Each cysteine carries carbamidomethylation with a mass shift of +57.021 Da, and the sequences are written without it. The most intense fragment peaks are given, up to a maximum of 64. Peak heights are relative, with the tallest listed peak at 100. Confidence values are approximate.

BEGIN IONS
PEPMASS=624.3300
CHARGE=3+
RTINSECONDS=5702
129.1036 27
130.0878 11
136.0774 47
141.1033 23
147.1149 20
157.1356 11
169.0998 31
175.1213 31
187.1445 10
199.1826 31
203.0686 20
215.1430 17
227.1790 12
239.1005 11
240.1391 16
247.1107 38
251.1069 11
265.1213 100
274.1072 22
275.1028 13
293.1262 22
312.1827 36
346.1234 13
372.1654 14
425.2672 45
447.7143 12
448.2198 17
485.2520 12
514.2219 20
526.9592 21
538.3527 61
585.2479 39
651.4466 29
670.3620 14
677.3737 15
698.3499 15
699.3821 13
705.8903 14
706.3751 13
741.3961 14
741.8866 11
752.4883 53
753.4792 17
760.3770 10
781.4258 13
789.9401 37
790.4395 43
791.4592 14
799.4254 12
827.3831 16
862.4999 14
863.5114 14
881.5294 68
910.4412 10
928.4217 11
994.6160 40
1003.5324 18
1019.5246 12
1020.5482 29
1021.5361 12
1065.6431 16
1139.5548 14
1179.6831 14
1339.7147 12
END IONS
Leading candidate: EYPAACNALETLLIHR
Chance of being right: 0.99
Also possible: n/a
PTMs: only the fixed ones | Formula: C82H131N23O25S | Share of listed intensity explained: 65% | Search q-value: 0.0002 | Protein match: Delta-1-pyrroline-5-carboxylate synthase (ALDH18A1, P54886) | Protein positions: 607-622 | Protein's organism: Homo sapiens | Cleavage: one end was not made by the enzyme | Order not shown by the fragments: E1-Y2
Fragment annotation:
y1	175.1213
y2	312.1827
y3	425.2672
y4	538.3527
y5	651.4466
y6	752.4883
y7	881.5294
y8	994.6160
y9	1065.6431
y10	1179.6831
y11	1339.7147
y11 2+	670.3620
y12 2+	705.8903
y13 2+	741.3961
y14 2+	789.9401
y14 3+	526.9592
y7-H2O	863.5114
y14-NH3 2+	781.4258
b2-H2O	275.1028
b3-H2O	372.1654
a2	265.1213
int(PA-CO)	141.1033
int(PA)	169.0998
int(TL-CO)	187.1445
int(LL-CO)	199.1826
int(TL)	215.1430
int(LL)	227.1790
int(PAA)	240.1391
int(ACN)	346.1234
int(PAACNA)	585.2479
imm. Y	136.0774
y14 2+ isotope	790.4395

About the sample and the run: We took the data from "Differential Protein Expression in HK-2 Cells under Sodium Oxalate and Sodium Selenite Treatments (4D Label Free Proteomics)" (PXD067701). Organism(s): Homo sapiens. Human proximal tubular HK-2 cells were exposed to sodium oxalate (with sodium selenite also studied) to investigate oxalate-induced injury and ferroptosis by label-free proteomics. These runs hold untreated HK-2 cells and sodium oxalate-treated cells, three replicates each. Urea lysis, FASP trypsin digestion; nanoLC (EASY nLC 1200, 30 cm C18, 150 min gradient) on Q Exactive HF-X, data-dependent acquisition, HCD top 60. The sample: strain: HK-2; material: cells. Digestion: trypsin. Fragmentation: HCD.